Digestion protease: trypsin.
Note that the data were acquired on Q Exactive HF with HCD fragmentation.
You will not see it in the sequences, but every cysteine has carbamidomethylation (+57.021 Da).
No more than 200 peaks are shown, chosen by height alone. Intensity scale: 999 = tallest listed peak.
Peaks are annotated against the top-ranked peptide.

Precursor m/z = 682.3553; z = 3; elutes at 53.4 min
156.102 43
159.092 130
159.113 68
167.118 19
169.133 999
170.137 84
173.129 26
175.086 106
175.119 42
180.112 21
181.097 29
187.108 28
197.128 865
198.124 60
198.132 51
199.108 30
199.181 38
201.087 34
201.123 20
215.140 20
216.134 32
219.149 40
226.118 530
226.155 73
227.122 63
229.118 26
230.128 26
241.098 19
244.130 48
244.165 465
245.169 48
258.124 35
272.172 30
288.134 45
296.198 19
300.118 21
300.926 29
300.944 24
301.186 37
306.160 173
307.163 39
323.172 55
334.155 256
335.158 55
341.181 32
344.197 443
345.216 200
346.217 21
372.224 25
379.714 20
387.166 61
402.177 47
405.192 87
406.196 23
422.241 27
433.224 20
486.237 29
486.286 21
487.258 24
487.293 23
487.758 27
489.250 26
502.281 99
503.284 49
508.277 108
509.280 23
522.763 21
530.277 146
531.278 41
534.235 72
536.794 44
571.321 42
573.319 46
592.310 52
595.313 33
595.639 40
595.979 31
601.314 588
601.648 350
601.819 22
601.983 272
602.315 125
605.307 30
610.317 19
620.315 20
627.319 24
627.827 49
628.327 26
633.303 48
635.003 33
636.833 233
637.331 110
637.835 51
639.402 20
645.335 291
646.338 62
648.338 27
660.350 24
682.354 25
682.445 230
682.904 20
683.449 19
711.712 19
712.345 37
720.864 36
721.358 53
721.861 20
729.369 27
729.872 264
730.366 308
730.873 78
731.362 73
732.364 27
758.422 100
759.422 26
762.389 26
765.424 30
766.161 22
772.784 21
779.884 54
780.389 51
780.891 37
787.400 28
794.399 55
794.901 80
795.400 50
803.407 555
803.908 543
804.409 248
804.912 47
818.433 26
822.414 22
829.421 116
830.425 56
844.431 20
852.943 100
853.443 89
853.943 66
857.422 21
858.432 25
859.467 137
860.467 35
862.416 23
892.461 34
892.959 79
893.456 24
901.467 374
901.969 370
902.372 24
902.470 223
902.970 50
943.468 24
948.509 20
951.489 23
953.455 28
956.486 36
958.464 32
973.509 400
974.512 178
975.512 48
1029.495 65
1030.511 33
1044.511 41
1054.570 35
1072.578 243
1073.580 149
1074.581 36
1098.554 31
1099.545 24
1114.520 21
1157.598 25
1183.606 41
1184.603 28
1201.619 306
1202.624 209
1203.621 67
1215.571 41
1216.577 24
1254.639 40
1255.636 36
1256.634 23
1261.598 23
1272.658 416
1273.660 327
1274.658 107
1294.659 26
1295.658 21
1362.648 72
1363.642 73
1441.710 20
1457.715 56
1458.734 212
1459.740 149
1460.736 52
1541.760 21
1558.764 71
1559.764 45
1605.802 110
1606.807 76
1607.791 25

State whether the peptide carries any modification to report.
No, nothing to report.

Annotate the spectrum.
244.165 y2, 345.216 y3, 508.277 y4, 645.335 y5, 323.172 y5(2+), 758.422 y6, 379.714 y6(2+), 859.467 y7, 973.509 y8, 487.258 y8(2+), 1072.578 y9, 536.794 y9(2+), 1201.619 y10, 601.314 y10(2+), 1272.658 y11, 636.833 y11(2+), 1458.734 y12, 729.872 y12(2+), 1605.802 y13, 803.407 y13(2+), 852.943 y14(2+), 901.467 y15(2+), 244.130 b3, 341.181 b4, 844.431 b8, 226.155 y2-H2O, 627.319 y5-H2O, 956.486 y8-NH3, 1054.570 y9-H2O, 1183.606 y10-H2O, 592.310 y10-H2O(2+), 1254.639 y11-H2O, 627.827 y11-H2O(2+), 1441.710 y12-NH3, 720.864 y12-H2O(2+), 721.358 y12-NH3(2+), 794.399 y13-H2O(2+), 892.461 y15-H2O(2+), 892.959 y15-NH3(2+), 226.118 b3-H2O, 422.241 b5-H2O, 216.134 a3, 682.354 parent(3+), 159.113 internal SV-CO, 169.133 internal VP-CO, 181.097 internal TP-H2O, 187.108 internal SV, 197.128 internal VP, 199.108 internal TP, 201.087 internal AE, 201.123 internal EV-CO, 215.140 internal TL, 229.118 internal EV, 230.128 internal WA-CO, 258.124 internal WA, 296.198 internal VPV, 306.160 internal FW-CO, 334.155 internal FW, 344.197 internal PVF, 387.166 internal WAE, 402.177 internal HYT, 405.192 internal FWA, 433.224 internal VFW, 486.237 internal WAEV, 530.277 internal PVFW, 534.235 internal FWAE, 159.092 imm(W), 170.137 internal VP-CO M+1, 198.132 internal VP M+1, 227.122 b3-H2O M+1, 245.169 y2 M+1, 307.163 internal FW-CO M+1, 335.158 internal FW M+1, 346.217 y3 M+1, 406.196 internal FWA M+1, 487.758 y8(2+) M+1, 509.280 y4 M+1, 531.278 internal PVFW M+1, 601.819 y10(2+) M+1, 628.327 y11-H2O(2+) M+1, 637.331 y11(2+) M+1, 637.835 y11(2+) M+2, 646.338 y5 M+1, 721.861 y12-NH3(2+) M+1, 759.422 y6 M+1, 794.901 y13-H2O(2+) M+1, 795.400 y13-H2O(2+) M+2, 803.908 y13(2+) M+1, 804.409 y13(2+) M+2, 804.912 y13(2+) M+3, 853.443 y14(2+) M+1, 853.943 y14(2+) M+2, 860.467 y7 M+1, 893.456 y15-NH3(2+) M+1, 901.969 y15(2+) M+1, 902.470 y15(2+) M+2, 902.970 y15(2+) M+3, 974.512 y8 M+1, 975.512 y8 M+2, 1073.580 y9 M+1, 1074.581 y9 M+2, 1184.603 y10-H2O M+1, 1202.624 y10 M+1, 1203.621 y10 M+2, 1255.636 y11-H2O M+1, 1256.634 y11-H2O M+2, 1273.660 y11 M+1, 1274.658 y11 M+2, 1459.740 y12 M+1, 1460.736 y12 M+2, 1606.807 y13 M+1

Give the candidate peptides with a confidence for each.
GSVPVFWAEVNTLHYTPK
Chance of being right: 99%
Close rivals: none in contention

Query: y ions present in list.
y2, y3, y4, y5, y6, y7, y8, y9, y10, y11, y12, y13, y14 and y15.